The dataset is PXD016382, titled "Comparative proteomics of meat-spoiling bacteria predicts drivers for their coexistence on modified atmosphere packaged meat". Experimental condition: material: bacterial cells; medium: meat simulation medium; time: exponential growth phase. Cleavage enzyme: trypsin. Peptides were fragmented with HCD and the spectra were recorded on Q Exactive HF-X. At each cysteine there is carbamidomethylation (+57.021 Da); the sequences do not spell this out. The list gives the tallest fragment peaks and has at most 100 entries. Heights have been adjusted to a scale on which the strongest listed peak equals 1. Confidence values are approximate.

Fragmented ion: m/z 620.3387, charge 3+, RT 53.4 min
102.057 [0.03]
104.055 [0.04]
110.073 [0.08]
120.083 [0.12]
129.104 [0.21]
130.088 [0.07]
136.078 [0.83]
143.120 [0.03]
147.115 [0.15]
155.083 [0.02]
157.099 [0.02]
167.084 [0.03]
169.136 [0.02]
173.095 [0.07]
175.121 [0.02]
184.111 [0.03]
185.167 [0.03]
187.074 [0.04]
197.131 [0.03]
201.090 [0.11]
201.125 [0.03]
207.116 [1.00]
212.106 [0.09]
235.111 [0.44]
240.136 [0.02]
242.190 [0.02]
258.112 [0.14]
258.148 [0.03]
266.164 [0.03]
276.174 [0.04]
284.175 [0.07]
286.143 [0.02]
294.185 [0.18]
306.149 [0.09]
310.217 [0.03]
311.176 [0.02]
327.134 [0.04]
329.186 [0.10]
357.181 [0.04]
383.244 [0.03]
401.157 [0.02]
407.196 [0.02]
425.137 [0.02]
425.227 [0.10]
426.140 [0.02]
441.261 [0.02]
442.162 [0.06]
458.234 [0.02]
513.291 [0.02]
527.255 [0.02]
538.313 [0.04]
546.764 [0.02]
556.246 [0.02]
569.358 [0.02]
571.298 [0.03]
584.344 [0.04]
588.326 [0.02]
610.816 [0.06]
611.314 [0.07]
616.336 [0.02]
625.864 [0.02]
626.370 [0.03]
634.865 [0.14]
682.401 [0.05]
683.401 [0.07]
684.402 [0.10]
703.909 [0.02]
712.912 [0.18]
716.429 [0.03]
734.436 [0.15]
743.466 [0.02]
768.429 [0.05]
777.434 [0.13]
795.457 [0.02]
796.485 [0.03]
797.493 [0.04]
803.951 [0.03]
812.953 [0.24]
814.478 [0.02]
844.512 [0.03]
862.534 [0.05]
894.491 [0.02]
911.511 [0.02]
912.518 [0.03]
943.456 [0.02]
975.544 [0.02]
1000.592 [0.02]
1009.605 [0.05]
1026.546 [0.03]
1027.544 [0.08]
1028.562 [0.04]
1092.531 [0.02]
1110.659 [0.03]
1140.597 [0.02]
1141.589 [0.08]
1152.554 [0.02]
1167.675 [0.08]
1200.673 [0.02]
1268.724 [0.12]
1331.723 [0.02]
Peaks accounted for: a2 207.116 | imm. Y 136.078 | b2 235.111 | y15^2 812.953 | y1-H2O 129.104 | y13^2 712.912 | y2 294.185 | y1 147.115 | y6 734.436 | y11^2 634.865 | internal AEG 258.112 | y14^2 777.434 | imm. F 120.083 | y11 1268.724 | internal AE 201.090 | y12^2 684.402 | y3 425.227 | b3 306.149 | y10 1167.675 | internal AE-CO 173.095 | y1-NH3 130.088 | y8 1009.605 | y14-H2O^2 768.429 | y7 862.534 | imm. M 104.055 | internal EG 187.074 | y2-H2O 276.174 | y10^2 584.344 | y4 538.313 | internal AEGV 357.181 | y15-H2O^2 803.951 | internal VT 201.125 | internal GVT 258.148 | y9 1110.659 | internal PV 197.131 | internal PVI 310.217 | imm. E 102.057 | y11-H2O^2 13C 626.370 | y11-H2O^2 625.864 | y13-H2O^2 703.909 | internal GVT-H2O 240.136 | internal PVIM 441.261 | internal EGV 286.143 | internal GV 157.099 | internal PVIMF 588.326 | y16^2 894.491 | internal TGTF 407.196 | internal PV-CO 169.136
Possible peptides:
1. AYAEGVTGTFKPVIMFK [99%]
Modifications: none
Elemental formula: C88H135N19O23S
Theoretical neutral mass: 1857.9699 Da
Share of listed intensity explained: 75%
Bond coverage: 15 of 16
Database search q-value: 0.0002
Protein: Type III restriction-modification system DNA endonuclease res (hsdR, A0A1Z5AXF8)
Protein's organism: Carnobacterium maltaromaticum
Observed mass: 1857.994 Da
Order not fixed by the main ion series: P12-V13